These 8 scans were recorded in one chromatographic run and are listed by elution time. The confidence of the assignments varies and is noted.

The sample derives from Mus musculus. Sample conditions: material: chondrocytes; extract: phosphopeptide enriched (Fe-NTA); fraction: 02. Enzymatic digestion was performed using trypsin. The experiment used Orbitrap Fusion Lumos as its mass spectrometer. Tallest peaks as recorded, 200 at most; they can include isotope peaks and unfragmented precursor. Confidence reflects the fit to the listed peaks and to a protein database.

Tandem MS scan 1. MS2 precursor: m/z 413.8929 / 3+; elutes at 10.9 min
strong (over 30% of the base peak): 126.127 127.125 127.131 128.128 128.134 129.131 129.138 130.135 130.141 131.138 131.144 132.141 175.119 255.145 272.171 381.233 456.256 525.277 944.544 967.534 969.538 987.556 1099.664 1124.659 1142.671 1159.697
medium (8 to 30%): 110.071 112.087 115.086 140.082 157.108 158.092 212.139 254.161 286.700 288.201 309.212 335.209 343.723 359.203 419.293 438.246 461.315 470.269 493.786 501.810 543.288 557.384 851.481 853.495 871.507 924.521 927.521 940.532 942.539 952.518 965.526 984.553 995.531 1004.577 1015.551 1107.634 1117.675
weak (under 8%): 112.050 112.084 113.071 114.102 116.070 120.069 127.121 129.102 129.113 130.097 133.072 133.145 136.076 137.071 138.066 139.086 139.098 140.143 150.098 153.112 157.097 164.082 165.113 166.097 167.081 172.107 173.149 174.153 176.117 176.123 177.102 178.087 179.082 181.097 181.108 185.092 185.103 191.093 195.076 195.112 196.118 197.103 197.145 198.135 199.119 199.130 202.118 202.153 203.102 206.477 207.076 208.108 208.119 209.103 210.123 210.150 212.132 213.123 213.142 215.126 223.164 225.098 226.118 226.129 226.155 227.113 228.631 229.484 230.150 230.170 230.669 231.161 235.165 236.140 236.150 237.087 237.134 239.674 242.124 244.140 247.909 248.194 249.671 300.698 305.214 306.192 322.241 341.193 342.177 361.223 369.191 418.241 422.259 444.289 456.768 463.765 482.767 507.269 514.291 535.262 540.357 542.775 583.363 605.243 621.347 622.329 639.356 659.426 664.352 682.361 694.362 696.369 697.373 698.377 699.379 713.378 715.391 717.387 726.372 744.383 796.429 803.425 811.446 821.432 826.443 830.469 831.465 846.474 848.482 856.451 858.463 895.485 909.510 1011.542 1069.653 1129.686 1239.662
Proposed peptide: (tmtpro)-RRS(ph)PSPR
Certainty: firm, 99%
Lower-ranked matches: n/a
Matched intensity: 49%; Residues the ladder does not order: none
Marked peaks: y1 +R (175.119) | y2 +P (272.171) | y3 +S (359.203) | y4 +P (456.256) | y4(2+) (228.631) | b1 +(tmtpro)-R (461.315) | b1(2+) (231.161) | b2(2+) +R (309.212) | y1-H2O (157.108) | y1-NH3 (158.092) | y2-H2O (254.161) | y2-NH3 (255.145) | y3-H2O (341.193) | y3-NH3 (342.177) | y4-H2O (438.246) | y5-H3PO4 (525.277) | y5-H2O (605.243) | b2-NH3(2+) (300.698) | b3-H3PO4(2+) (343.723) | precursor-H3PO4(3+) (381.233) | precursor (1239.662) | Imm-R-NH3 (112.087) | Imm-R (129.113) | intact tag (305.214) | reporter (126.127) | reporter (127.121) | reporter (127.125) | reporter (127.131) | reporter (128.128) | reporter (128.134) | reporter (129.131) | reporter (129.138) | reporter (130.135) | reporter (130.141) | reporter (131.138) | reporter (131.144) | reporter (132.141) | reporter (133.145) | y1 M+1 (176.123)

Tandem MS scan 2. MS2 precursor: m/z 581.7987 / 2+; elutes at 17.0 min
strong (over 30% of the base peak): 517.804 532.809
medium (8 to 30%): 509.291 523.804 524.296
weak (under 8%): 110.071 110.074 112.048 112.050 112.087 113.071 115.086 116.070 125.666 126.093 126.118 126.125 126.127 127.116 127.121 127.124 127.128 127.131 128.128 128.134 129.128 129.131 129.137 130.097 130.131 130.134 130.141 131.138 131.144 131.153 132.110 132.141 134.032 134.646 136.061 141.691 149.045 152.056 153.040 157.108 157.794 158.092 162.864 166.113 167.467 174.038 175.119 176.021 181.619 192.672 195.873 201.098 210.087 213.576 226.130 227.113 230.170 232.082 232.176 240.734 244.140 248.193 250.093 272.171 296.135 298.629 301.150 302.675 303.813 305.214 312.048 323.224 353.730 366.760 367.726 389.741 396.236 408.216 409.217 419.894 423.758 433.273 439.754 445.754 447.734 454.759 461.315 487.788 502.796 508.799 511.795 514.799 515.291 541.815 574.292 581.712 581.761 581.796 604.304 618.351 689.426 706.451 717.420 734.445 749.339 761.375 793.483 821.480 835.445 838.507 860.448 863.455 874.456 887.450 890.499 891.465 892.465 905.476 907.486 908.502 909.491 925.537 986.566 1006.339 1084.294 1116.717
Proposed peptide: (tmtpro)-RSSVSS(ph)R
Certainty: speculative, 35%
Lower-ranked matches: (tmtpro)-RS(ph)SVSSR [speculative, 20%]; (tmtpro)-RSSVS(ph)SR [speculative, 20%]; (tmtpro)-RSS(ph)VSSR [speculative, 15%]
Marked peaks (first sequence): y1 +R (175.119) | b1 +(tmtpro)-R (461.315) | b4 +SSV (734.445) | b4(2+) (367.726) | b5 +S (821.480) | y1-H2O (157.108) | y1-NH3 (158.092) | y2-H3PO4 (244.140) | y6-H3PO4 (604.304) | b3-NH3 (618.351) | b4-NH3 (717.420) | b6-H3PO4 (890.499) | b6-H3PO4(2+) (445.754) | a4 (706.451) | a5 (793.483) | precursor-H3PO4(2+) (532.809) | precursor(2+) (581.796) | Imm-R-NH3 (112.087) | intact tag (305.214) | reporter (126.118) | reporter (126.125) | reporter (126.127) | reporter (127.121) | reporter (127.124) | reporter (127.128) | reporter (127.131) | reporter (128.128) | reporter (128.134) | reporter (129.128) | reporter (129.131) | reporter (129.137) | reporter (130.131) | reporter (130.134) | reporter (130.141) | reporter (131.138) | reporter (131.144) | reporter (132.141)

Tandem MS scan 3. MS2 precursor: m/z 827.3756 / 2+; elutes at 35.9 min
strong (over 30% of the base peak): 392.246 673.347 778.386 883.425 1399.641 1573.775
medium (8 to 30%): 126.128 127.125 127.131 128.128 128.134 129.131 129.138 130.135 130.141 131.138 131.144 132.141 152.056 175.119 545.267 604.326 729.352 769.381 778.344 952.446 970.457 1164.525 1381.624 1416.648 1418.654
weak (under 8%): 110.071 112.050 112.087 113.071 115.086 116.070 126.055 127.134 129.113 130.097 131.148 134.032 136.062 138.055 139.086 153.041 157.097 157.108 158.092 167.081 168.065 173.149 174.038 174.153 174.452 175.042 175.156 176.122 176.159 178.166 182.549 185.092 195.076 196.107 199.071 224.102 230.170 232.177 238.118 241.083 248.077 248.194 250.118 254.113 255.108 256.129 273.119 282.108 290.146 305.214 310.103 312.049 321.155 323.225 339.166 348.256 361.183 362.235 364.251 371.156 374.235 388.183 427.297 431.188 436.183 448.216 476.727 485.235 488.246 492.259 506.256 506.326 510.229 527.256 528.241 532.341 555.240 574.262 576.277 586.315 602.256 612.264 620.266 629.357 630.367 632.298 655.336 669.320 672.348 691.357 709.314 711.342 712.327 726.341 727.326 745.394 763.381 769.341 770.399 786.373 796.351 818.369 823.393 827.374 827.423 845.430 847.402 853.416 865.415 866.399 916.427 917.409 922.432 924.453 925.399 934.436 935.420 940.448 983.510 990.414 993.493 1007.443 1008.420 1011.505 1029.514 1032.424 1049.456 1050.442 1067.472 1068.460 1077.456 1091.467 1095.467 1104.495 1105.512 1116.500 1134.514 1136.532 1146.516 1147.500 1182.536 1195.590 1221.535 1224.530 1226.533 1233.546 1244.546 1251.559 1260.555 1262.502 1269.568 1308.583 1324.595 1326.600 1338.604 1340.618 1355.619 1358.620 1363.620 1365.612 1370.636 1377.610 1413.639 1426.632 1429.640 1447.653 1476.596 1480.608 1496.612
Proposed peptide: (tmtpro)-SPDS(ph)PGPSPSADR
Certainty: firm, 99%
Lower-ranked matches: n/a
Matched intensity: 61%; Residues the ladder does not order: P2-D3
Marked peaks: y1 +R (175.119) | y2 +D (290.146) | y3 +A (361.183) | y4 +S (448.216) | y5 +P (545.267) | y6 +S (632.298) | y7 +P (729.352) | y8 +G (786.373) | y9 +P (883.425) | y12 +PDS(ph) (1262.502) | b1 +(tmtpro)-S (392.246) | b3 +PD (604.326) | b6 +S(ph)PG (925.399) | y1-H2O (157.108) | y1-NH3 (158.092) | y2-NH3 (273.119) | y4-NH3 (431.188) | y5-H2O (527.256) | y5-NH3 (528.241) | y7-H2O (711.342) | y7-NH3 (712.327) | y8-NH3 (769.341) | y9-H2O (865.415) | y9-NH3 (866.399) | y10-H3PO4 (952.446) | y10-H3PO4(2+) (476.727) | y11-H3PO4 (1067.472) | y12-H3PO4 (1164.525) | b3-H2O (586.315) | b4-H3PO4 (673.347) | b5-H3PO4 (770.399) | b8-H3PO4 (1011.505) | b8-H2O (1091.467) | b10-H3PO4 (1195.590) | a1 (364.251) | precursor-H3PO4(2+) (778.386) | precursor-H2O(2+) (818.369) | precursor(2+) (827.374) | int. PS-CO (157.097) | int. PS-H2O (167.081) | int. PS (185.092) | int. PSA-H2O (238.118) | int. PSA (256.129) | int. PGPS (339.166) | int. PSAD (371.156) | int. PSPSAD (555.240) | Imm-R-NH3 (112.087) | Imm-R (129.113) | intact tag (305.214) | reporter (126.128) | reporter (127.125) | reporter (127.131) | reporter (127.134) | reporter (128.128) | reporter (128.134) | reporter (129.131) | reporter (129.138) | reporter (130.135) | reporter (130.141) | reporter (131.138) | reporter (131.144) | reporter (131.148) | reporter (132.141) | y1 M+1 (176.122)

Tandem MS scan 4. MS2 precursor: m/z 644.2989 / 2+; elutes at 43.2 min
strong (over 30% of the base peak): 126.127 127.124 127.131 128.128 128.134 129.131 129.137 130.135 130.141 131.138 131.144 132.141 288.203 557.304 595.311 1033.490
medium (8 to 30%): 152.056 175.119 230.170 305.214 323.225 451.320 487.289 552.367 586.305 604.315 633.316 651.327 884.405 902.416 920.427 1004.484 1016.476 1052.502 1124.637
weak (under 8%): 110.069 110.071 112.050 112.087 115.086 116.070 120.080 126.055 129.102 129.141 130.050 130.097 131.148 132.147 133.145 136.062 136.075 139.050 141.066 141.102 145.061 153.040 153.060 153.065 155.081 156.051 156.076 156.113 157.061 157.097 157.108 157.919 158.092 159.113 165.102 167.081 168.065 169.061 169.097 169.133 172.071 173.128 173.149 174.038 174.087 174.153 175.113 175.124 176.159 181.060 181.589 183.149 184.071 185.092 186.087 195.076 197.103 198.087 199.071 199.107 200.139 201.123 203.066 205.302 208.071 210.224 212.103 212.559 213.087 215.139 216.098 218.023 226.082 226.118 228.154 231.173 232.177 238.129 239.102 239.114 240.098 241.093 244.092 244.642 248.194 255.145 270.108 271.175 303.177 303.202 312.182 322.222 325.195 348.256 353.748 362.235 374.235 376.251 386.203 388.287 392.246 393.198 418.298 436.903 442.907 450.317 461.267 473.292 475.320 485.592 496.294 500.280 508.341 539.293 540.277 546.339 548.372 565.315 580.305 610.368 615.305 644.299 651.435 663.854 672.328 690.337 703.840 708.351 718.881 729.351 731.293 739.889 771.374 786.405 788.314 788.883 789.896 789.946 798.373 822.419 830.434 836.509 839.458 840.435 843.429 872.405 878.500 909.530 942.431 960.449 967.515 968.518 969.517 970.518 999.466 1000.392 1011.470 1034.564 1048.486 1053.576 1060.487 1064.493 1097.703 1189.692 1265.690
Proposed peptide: (tmtpro)-SS(ph)GDGPDLR
Certainty: firm, 99%
Lower-ranked matches: n/a
Matched intensity: 62%; Residues the ladder does not order: P6-D7
Marked peaks: y1 +R (175.119) | y2 +L (288.203) | y4 +PD (500.280) | y5 +G (557.304) | y6 +D (672.328) | y7 +G (729.351) | b1 +(tmtpro)-S (392.246) | b4 +S(ph)GD (731.293) | b5 +G (788.314) | b7 +PD (1000.392) | y1-H2O (157.108) | y1-NH3 (158.092) | y2-NH3 (271.175) | y3-NH3 (386.203) | y5-H2O (539.293) | y5-NH3 (540.277) | y8-H3PO4 (798.373) | b2-H3PO4 (461.267) | b4-H3PO4 (633.316) | b5-H3PO4 (690.337) | b7-H3PO4 (902.416) | precursor-H3PO4(2+) (595.311) | precursor(2+) (644.299) | int. DGP (270.108) | Imm-R-NH3 (112.087) | intact tag (305.214) | reporter (126.127) | reporter (127.124) | reporter (127.131) | reporter (128.128) | reporter (128.134) | reporter (129.131) | reporter (129.137) | reporter (129.141) | reporter (130.135) | reporter (130.141) | reporter (131.138) | reporter (131.144) | reporter (131.148) | reporter (132.141) | reporter (132.147) | reporter (133.145)

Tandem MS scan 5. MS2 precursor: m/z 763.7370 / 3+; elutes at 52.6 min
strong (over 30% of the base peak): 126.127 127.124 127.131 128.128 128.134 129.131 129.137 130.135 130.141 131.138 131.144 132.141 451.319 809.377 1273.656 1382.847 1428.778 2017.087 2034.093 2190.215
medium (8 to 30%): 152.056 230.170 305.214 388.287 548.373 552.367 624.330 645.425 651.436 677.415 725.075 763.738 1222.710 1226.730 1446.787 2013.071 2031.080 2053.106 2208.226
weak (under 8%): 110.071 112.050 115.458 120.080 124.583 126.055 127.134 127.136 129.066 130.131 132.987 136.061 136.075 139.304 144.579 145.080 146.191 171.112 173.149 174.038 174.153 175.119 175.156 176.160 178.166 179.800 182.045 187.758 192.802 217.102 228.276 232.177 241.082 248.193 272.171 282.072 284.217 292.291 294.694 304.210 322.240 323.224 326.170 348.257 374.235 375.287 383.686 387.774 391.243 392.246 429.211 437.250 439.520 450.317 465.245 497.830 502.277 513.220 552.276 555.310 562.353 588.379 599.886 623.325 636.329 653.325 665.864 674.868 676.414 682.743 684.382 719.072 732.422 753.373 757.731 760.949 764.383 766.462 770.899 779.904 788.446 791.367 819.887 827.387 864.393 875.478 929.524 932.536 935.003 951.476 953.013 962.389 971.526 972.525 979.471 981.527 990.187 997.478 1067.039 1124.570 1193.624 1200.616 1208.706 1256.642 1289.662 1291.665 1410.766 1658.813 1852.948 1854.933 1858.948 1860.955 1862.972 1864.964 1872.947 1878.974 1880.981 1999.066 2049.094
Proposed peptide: (tmtpro)-C(cam)STSS(ph)PSK(tmtpro)DVTK(tmtpro)
Certainty: fair, 80%
Lower-ranked matches: (tmtpro)-C(cam)STS(ph)SPSK(tmtpro)DVTK(tmtpro) [speculative, 15%]
Marked peaks (first sequence): y1 +K(tmtpro) (451.319) | y2 +T (552.367) | y3 +V (651.436) | y4 +D (766.462) | y5(2+) +K(tmtpro) (599.886) | y7 +PS (1382.847) | b1 +(tmtpro)-C(cam) (465.245) | b2 +S (552.276) | b3 +T (653.325) | b9(2+) (819.887) | b5-H3PO4 (809.377) | b8-H2O(2+) (753.373) | b9-H3PO4(2+) (770.899) | a1 (437.250) | precursor-H2O(3+) (757.731) | precursor(3+) (763.738) | intact tag (305.214) | reporter (126.127) | reporter (127.124) | reporter (127.131) | reporter (127.134) | reporter (127.136) | reporter (128.128) | reporter (128.134) | reporter (129.131) | reporter (129.137) | reporter (130.131) | reporter (130.135) | reporter (130.141) | reporter (131.138) | reporter (131.144) | reporter (132.141)

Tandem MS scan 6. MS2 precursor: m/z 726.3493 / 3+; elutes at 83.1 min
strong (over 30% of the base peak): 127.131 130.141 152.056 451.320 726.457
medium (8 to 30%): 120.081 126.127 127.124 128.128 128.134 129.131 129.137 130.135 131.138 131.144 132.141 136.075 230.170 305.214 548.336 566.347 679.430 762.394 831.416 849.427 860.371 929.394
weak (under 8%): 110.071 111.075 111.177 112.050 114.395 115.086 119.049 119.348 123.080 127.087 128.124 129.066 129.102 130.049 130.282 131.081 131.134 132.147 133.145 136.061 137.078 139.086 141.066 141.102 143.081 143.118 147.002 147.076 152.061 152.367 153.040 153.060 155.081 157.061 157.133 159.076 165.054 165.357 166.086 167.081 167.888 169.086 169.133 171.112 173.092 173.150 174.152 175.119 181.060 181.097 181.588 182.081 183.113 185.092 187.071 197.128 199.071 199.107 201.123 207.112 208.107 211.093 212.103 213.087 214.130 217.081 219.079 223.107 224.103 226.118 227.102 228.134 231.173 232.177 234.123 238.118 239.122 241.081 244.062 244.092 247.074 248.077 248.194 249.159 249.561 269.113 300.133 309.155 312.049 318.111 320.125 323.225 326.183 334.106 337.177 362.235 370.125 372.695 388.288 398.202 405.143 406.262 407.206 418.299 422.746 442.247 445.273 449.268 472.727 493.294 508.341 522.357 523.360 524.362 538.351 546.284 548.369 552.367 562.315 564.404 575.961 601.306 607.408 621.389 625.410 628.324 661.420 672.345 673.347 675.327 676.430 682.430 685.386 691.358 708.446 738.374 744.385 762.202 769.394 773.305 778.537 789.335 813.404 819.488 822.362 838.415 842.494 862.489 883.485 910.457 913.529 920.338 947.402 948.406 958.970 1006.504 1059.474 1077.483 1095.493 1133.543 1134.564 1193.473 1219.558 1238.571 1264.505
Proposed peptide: (tmtpro)-TSS(ph)EASMDAAYLDK(tmtpro)
Certainty: good, 95%
Lower-ranked matches: n/a
Matched intensity: 56%; Residues the ladder does not order: S3-E4, M7-D8
Marked peaks: y1 +K(tmtpro) (451.320) | y2 +D (566.347) | y3 +L (679.430) | y4 +Y (842.494) | y5 +A (913.529) | b1 +(tmtpro)-T (406.262) | b2 +S (493.294) | b4 +S(ph)E (789.335) | b5 +A (860.371) | b6 +S (947.402) | b8 +MD (1193.473) | b9 +A (1264.505) | y2-H2O (548.336) | y3-H2O (661.420) | b3-H3PO4 (562.315) | b4-H3PO4 (691.358) | b5-H3PO4 (762.394) | b6-H3PO4 (849.427) | b6-H2O (929.394) | b8-H3PO4 (1095.493) | int. AA-CO (115.086) | int. AS-CO (131.081) | int. AS-H2O (141.066) | int. AA (143.081) | int. AS (159.076) | int. DA (187.071) | int. SM (219.079) | int. MD (247.074) | int. MDA (318.111) | int. SMD (334.106) | int. ASMD (405.143) | Imm-Y (136.075) | intact tag (305.214) | reporter (126.127) | reporter (127.124) | reporter (127.131) | reporter (128.124) | reporter (128.128) | reporter (128.134) | reporter (129.131) | reporter (129.137) | reporter (130.135) | reporter (130.141) | reporter (131.134) | reporter (131.138) | reporter (131.144) | reporter (132.141) | reporter (132.147) | reporter (133.145) | Imm-Y M+1 (137.078) | b6 M+1 (948.406)

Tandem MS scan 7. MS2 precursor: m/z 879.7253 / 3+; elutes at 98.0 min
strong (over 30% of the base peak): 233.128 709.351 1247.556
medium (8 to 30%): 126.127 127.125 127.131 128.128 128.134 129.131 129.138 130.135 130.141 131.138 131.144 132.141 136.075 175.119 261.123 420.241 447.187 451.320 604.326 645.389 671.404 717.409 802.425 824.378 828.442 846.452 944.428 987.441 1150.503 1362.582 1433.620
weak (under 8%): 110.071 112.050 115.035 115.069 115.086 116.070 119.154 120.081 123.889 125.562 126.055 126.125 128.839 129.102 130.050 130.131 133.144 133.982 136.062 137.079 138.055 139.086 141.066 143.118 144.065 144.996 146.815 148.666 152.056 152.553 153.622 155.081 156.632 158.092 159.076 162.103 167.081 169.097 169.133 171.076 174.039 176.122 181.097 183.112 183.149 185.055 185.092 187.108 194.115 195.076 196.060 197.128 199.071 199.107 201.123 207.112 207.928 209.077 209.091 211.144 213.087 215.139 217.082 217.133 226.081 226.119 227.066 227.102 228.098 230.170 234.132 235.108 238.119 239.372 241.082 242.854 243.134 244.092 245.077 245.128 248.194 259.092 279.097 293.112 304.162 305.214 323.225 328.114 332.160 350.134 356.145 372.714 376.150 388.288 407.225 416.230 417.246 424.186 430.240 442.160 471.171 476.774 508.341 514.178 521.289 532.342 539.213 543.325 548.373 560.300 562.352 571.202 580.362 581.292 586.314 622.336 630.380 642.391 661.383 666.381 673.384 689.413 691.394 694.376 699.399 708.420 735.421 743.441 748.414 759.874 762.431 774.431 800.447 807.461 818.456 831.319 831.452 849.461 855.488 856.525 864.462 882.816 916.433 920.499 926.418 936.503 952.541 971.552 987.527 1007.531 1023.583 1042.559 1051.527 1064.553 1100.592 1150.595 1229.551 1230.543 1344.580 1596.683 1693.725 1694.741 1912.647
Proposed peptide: (tmtpro)-DTT(ph)LEPYADPYYDYEIER
Certainty: firm, 98%
Lower-ranked matches: n/a
Matched intensity: 69%; Residues the ladder does not order: T3-E5, Y14-E15
Marked peaks: y1 +R (175.119) | y2 +E (304.162) | y3 +I (417.246) | y5 +YE (709.351) | y6 +D (824.378) | y7 +Y (987.441) | y8 +Y (1150.503) | y9 +P (1247.556) | y10 +D (1362.582) | y11 +A (1433.620) | y12 +Y (1596.683) | y13 +P (1693.725) | b1 +(tmtpro)-D (420.241) | b2 +T (521.289) | b5 +T(ph)LE (944.428) | y1-NH3 (158.092) | y9-H2O (1229.551) | y10-H2O (1344.580) | b3-H3PO4 (604.326) | b4-H3PO4 (717.409) | b5-H3PO4 (846.452) | b5-H2O (926.418) | a5 (916.433) | int. DP-CO (185.092) | int. EP-CO (199.107) | int. YA-CO (207.112) | int. EP-H2O (209.091) | int. DP (213.087) | int. LE-CO (215.139) | int. EP (227.102) | int. PY-CO (233.128) | int. YA (235.108) | int. LE (243.134) | int. PY (261.123) | int. YD (279.097) | int. YE (293.112) | int. PYA (332.160) | int. YAD (350.134) | int. DPY (376.150) | int. PYY (424.186) | int. YYD (442.160) | int. PYAD (447.187) | int. DPYY (539.213) | int. YDYE (571.202) | int. PYYDYE (831.319) | Imm-Y (136.075) | intact tag (305.214) | reporter (126.125) | reporter (126.127) | reporter (127.125) | reporter (127.131) | reporter (128.128) | reporter (128.134) | reporter (129.131) | reporter (129.138) | reporter (130.131) | reporter (130.135) | reporter (130.141) | reporter (131.138) | reporter (131.144) | reporter (132.141) | reporter (133.144) | Imm-Y M+1 (137.079) | y1 M+1 (176.122) | int. PY-CO M+1 (234.132) | y13 M+1 (1694.741)

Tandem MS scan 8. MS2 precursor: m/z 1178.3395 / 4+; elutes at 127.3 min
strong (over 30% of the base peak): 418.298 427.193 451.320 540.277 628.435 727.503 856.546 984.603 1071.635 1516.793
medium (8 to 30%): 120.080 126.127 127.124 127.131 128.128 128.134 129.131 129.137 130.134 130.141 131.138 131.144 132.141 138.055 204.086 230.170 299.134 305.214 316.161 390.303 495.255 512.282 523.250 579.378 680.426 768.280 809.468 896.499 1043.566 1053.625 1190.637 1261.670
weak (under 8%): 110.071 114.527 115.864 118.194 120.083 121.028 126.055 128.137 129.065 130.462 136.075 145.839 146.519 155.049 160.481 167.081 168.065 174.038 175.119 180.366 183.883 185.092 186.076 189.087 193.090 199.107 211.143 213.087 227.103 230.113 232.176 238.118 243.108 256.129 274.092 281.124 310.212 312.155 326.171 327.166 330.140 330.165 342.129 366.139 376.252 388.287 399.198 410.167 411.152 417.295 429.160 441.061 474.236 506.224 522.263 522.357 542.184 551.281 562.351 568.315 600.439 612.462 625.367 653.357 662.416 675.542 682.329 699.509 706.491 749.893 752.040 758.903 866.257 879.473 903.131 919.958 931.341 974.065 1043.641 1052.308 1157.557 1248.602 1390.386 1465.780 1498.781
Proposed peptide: (tmtpro)-LPLVEQSPEDS(ph)GGQDYIETVIPSNQLPSAAFFSETQK(tmtpro)
Certainty: fair, 65%
Lower-ranked matches: (tmtpro)-LPLVEQSPEDSGGQDYIETVIPS(ph)NQLPSAAFFSETQK(tmtpro) [speculative, 10%]; (tmtpro)-LPLVEQSPEDSGGQDYIET(ph)VIPSNQLPSAAFFSETQK(tmtpro) [speculative, 5%]; (tmtpro)-LPLVEQS(ph)PEDSGGQDYIETVIPSNQLPSAAFFSETQK(tmtpro) [speculative, 5%]
Marked peaks (first sequence): y1 +K(tmtpro) (451.320) | y2 +Q (579.378) | y3 +T (680.426) | y4 +E (809.468) | y5 +S (896.499) | y6 +F (1043.566) | y7 +F (1190.637) | y8 +A (1261.670) | y11 +PSA (1516.793) | y11(2+) (758.903) | y13(2+) +QL (879.473) | b1 +(tmtpro)-L (418.298) | b3 +PL (628.435) | b4 +V (727.503) | b5 +E (856.546) | b6 +Q (984.603) | b7 +S (1071.635) | y2-NH3 (562.351) | y3-H2O (662.416) | y11-H2O (1498.781) | y11-H2O(2+) (749.893) | b7-H2O (1053.625) | a1 (390.303) | a3 (600.439) | a4 (699.509) | a7 (1043.641) | int. SP-H2O (167.081) | int. SP (185.092) | int. PE-CO (199.107) | int. PL (211.143) | int. PE (227.103) | int. TQ (230.113) | int. PSA-H2O (238.118) | int. NQ (243.108) | int. PSA (256.129) | int. PSN-H2O (281.124) | int. PSN (299.134) | int. PLV (310.212) | int. ETV-H2O (312.155) | int. PSAA (327.166) | int. SNQ (330.140) | int. ETV (330.165) | int. PED (342.129) | int. PSNQ (427.193) | int. SPED (429.160) | int. PSAAF (474.236) | int. PSNQL (540.277) | Imm-F (120.080) | Imm-Y (136.075) | intact tag (305.214) | reporter (126.127) | reporter (127.124) | reporter (127.131) | reporter (128.128) | reporter (128.134) | reporter (128.137) | reporter (129.131) | reporter (129.137) | reporter (130.134) | reporter (130.141) | reporter (131.138) | reporter (131.144) | reporter (132.141)